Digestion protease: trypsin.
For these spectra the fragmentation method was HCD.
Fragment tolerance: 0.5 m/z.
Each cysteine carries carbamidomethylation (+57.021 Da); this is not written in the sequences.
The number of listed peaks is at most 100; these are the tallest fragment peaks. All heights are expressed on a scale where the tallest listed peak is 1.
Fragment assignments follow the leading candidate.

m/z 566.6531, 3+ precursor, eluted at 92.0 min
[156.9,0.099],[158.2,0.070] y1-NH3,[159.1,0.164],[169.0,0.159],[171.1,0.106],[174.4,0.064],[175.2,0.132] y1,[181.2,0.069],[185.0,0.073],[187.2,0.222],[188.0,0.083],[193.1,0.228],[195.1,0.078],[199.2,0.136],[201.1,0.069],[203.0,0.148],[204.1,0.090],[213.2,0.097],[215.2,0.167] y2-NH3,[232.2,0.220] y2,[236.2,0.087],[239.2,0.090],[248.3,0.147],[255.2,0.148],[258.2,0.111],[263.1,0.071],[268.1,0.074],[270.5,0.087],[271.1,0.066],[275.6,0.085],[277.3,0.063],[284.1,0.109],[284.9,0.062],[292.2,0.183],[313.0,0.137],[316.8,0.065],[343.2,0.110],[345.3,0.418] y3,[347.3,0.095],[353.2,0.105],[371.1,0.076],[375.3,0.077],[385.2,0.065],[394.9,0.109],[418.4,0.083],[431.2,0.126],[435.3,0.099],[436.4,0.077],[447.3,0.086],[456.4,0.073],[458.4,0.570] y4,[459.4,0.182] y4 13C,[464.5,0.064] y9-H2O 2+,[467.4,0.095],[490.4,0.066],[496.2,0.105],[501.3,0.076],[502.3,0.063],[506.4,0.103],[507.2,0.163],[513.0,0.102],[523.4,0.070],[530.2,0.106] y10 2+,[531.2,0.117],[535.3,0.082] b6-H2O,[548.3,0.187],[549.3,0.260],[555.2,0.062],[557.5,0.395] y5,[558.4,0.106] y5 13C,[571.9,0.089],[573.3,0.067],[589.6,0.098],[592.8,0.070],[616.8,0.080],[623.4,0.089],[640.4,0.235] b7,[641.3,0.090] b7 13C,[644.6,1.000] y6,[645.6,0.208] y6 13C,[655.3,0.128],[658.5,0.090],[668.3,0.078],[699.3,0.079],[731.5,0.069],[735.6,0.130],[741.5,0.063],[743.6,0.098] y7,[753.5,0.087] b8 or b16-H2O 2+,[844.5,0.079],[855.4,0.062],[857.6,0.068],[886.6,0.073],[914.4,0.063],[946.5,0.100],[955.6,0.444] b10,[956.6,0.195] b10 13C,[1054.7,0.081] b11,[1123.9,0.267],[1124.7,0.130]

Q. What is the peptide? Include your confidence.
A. VPTPTGSISDVSVILGR
Match confidence: 99%